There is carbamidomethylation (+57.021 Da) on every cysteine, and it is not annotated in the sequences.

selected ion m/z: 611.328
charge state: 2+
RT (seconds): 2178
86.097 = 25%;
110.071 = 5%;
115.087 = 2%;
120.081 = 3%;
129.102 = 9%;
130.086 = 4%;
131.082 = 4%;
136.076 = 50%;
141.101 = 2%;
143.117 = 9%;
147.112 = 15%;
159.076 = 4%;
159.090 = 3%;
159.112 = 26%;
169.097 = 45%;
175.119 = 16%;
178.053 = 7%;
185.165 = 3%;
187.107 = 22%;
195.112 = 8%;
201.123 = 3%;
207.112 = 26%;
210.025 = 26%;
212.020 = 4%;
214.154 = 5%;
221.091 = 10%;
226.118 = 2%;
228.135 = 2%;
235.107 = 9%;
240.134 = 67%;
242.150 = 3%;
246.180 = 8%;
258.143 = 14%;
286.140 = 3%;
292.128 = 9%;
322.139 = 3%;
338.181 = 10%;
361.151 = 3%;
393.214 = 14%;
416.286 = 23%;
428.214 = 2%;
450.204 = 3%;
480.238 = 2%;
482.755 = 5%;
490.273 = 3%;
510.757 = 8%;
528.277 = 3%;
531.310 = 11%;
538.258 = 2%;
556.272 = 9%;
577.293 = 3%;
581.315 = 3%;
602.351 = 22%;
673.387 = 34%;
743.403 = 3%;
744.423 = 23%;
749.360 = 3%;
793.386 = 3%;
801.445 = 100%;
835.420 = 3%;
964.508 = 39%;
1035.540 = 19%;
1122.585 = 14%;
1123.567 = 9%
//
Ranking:
* VSAYGAAADGLVK [secure, 99%]
Mods: none; Chemical formula: C54H88N14O18; Intensity explained: 77%; Backbone bonds with an ion: 11 of 12; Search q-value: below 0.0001; Neutral mass: 1220.641 Da
Labelled peaks: 147.11 = y1 +K, 246.18 = y2 +V, 416.29 = y4 +GL, 531.31 = y5 +D, 602.35 = y6 +A, 673.39 = y7 +A, 744.42 = y8 +A, 801.45 = y9 +G, 964.51 = y10 +Y, 482.76 = y10^2, 1035.54 = y11 +A, 1122.59 = y12 +S, 187.11 = b2 +VS, 258.14 = b3 +A, 129.10 = y1-H2O, 130.09 = y1-NH3, 169.10 = b2-H2O, 240.13 = b3-H2O, 159.11 = a2, 131.08 = internal SA-CO, 159.08 = internal SA, 207.11 = internal AY-CO, 221.09 = internal YG, 235.11 = internal AY, 286.14 = internal DGL, 292.13 = internal AYG, 322.14 = internal SAY, 86.10 = immonium L/I, 136.08 = immonium Y

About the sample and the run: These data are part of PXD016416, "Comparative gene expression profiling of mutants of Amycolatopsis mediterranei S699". The origin of the sample is Amycolatopsis mediterranei S699. Experimental condition: material: cells. Proteins were cut into peptides with trypsin. The mass spectrometer used for acquisition was Q Exactive.